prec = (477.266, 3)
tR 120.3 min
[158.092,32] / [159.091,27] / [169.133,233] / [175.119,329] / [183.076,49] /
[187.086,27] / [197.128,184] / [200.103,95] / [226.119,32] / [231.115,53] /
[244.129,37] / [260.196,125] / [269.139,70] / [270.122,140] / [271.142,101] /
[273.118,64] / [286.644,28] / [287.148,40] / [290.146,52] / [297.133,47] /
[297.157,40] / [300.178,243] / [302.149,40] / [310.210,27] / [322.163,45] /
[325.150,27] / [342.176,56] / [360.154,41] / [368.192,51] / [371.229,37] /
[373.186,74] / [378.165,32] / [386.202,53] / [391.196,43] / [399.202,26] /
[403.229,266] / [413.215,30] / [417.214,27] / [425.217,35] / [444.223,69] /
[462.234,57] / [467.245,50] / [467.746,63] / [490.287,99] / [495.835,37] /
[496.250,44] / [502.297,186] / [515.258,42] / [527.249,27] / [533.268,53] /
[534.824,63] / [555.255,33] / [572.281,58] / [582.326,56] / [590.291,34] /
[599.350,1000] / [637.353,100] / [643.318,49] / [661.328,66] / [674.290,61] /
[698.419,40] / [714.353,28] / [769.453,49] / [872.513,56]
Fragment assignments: 175.119: y1+, 290.146: y2+, 403.229: y3+, 502.297: y4+, 599.350: y5+, 300.178: y5++, 698.419: y6+, 769.453: y7+, 200.103: b2+, 271.142: b3+, 342.176: b4+, 590.291: b6+, 661.328: b7+, 158.092: y1-NH3+, 273.118: y2-NH3+, 386.202: y3-NH3+, 582.326: y5-NH3+, 183.076: b2-NH3+, 325.150: b4-NH3+, 572.281: b6-H2O+, 643.318: b7-H2O+, 714.353: b8-H2O+, 169.133: internal VP-CO, 197.128: internal VP, 226.119: internal TAA-H2O, 244.129: internal TAA, 310.210: internal PVI, 391.196: internal AAFT
Top hit: AQAAFTAAVPVIDR - 99%
Modified residues: none
Theoretical neutral mass: 1428.7725 Da
Cleavages seen: 11 of 13
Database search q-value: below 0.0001
Protein: Small ribosomal subunit protein bS20 (rpsT, Q9HVM1)
Position in protein: 47-60
Stretches of unproven order: A1-Q2, F5-T6

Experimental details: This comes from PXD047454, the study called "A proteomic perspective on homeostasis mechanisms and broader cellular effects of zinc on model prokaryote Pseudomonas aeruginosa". Sample source (organism): Pseudomonas aeruginosa PAO1. Sample details: material: cells; medium: M9 minimal medium; time: 16 h (mid-log phase). Digestion enzyme: trypsin. For these measurements the instrument was Q Exactive.